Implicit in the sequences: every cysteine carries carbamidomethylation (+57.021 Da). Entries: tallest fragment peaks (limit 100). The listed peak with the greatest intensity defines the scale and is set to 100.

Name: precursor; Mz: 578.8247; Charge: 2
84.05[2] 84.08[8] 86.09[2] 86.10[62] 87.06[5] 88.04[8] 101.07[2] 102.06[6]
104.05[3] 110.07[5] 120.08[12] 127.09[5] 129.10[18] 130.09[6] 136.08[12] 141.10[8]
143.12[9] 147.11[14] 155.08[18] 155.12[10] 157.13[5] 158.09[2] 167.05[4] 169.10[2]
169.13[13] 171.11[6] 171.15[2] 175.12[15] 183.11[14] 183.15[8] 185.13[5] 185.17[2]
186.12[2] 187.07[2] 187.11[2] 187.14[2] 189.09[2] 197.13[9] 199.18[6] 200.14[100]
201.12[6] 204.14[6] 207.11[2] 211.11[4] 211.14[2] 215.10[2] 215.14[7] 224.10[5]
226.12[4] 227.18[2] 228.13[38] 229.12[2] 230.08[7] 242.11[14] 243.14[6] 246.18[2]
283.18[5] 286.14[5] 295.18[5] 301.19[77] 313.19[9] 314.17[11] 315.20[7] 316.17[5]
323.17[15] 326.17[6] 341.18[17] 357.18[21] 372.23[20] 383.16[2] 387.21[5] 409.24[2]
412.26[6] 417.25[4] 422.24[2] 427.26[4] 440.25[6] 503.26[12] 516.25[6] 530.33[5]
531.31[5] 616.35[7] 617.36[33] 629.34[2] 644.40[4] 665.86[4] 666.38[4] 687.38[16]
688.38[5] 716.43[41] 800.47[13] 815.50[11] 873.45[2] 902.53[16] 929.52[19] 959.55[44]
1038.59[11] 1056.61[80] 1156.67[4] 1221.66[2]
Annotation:
- 84.05: E-H2O immonium
- 84.08: K-NH3 immonium
- 86.10: L/I immonium
- 87.06: a1
- 102.06: E immonium
- 104.05: M immonium
- 129.10: y1-H2O
- 130.09: y1-NH3
- 147.11: y1
- 186.12: y2-H2O
- 187.11: y2-NH3
- 200.14: a2
- 204.14: y2
- 211.11: b2-NH3
- 226.12: internal APG
- 228.13: b2
- 283.18: y3-H2O
- 301.19: y3
- 314.17: internal EIA
- 316.17: internal AIM
- 357.18: b3
- 372.23: y4
- 387.21: internal AIMA
- 427.26: internal IEIA
- 503.26: y5
- 616.35: y6
- 687.38: y7
- 800.47: y8
- 929.52: y9
Plausible peptides: {"NIEIAIMAPGK": "99%"}
Modified residues: none
Elemental formula: C51H89N13O15S
Error: +2.3 ppm
Bond coverage: 9 of 10
Protein match: Proteasome component PRE6 (SMACR_02203, A0A8S8ZSW6)
Neutral mass: 1155.635 Da
Order taken from the database: N1-I2

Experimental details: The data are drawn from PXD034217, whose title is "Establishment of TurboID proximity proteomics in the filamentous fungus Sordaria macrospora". The sample analysed here came from Sordaria macrospora. Conditions of this sample: material: mycelium; medium: Sordaria Westergaard's medium with 50 nM biotin and 40 mg/L arginine; time: 4 days growth; treatment: biotin boost 10 µM, 30 min; extract: biotin affinity purification (Strep-Tactin). For digestion, trypsin was used. Spectrometer: Q Exactive HF. Peaks come from MaxQuant's processed lists, in which most multiply charged fragments are given as 1+.